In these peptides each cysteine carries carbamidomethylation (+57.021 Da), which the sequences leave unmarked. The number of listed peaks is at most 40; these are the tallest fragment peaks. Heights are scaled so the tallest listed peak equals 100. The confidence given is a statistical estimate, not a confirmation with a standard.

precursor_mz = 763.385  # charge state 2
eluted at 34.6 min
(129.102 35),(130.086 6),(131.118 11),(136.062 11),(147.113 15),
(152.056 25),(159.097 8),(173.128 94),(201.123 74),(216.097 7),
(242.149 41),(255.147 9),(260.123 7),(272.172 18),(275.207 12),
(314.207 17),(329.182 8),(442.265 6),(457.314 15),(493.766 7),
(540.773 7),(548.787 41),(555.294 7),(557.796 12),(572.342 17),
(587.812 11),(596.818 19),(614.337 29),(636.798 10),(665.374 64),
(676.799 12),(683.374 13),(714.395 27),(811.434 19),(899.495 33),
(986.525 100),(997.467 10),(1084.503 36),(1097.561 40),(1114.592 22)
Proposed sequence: SIIQSAQQDS(+79.97)IKK
Reliability: 0.99
PTMs: phosphorylation on S10
Chemical formula: C61H109N18O25P
Backbone bonds with an ion: 7 of 12
Protein: Stalled ribosome sensor GCN1 (GCN1, Q92616)
Protein positions: 777-789
Measured neutral mass: 1524.755 Da
Ion assignments:
147.113	y1
275.207	y2
555.294	y4
997.467	y8
1084.503	y9
201.123	b2
314.207	b3
442.265	b4
129.102	y1-18
130.086	y1-17
457.314	y4-98
572.342	y5-98
899.495	y8-98
986.525	y9-98
493.766	y9-98^2
1114.592	y10-98
557.796	y10-98^2
614.337	y11-98^2
173.128	a2
714.395	prec-98^2
216.097	int(QS)
242.149	int(IQ)
329.182	int(IQS)

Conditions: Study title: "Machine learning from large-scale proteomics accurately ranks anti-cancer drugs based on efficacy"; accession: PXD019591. The sample was obtained from Homo sapiens. Conditions of this sample: material: cancer cell line. Proteins were subjected to digestion with trypsin. MS used: Q Exactive Plus.